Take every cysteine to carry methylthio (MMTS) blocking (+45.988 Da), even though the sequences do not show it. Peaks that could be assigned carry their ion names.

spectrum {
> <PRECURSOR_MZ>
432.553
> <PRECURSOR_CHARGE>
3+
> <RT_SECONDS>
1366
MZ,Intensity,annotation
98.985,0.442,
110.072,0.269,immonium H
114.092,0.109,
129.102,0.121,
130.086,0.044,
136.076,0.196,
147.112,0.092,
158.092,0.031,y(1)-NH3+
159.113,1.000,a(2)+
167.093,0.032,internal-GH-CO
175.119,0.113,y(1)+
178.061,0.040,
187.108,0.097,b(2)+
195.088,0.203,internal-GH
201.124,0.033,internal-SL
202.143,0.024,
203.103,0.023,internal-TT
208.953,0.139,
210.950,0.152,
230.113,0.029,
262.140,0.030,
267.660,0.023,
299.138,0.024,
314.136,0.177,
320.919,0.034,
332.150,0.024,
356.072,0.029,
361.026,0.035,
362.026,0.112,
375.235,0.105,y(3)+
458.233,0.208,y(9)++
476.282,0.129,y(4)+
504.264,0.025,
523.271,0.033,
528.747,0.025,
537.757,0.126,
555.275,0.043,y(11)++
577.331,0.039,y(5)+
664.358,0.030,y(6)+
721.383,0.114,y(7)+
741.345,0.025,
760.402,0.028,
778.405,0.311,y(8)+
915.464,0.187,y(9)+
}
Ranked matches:
- SVGHHGGSTTSLR (firm)
Modified residues: none
Elemental formula: C52H86N20O19
Calculated mass: 1294.6378 Da
Backbone bonds with an ion: 9 of 12
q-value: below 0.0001
Neutral mass: 1294.637 Da

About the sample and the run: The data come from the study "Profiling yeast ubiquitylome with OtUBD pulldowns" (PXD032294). The sample was sourced from Saccharomyces cerevisiae. Experimental condition: material: whole cell lysate, affinity pulldown eluate; medium: YPD; time: mid-exponential phase. Proteolysis was carried out with trypsin. Measured on Q Exactive.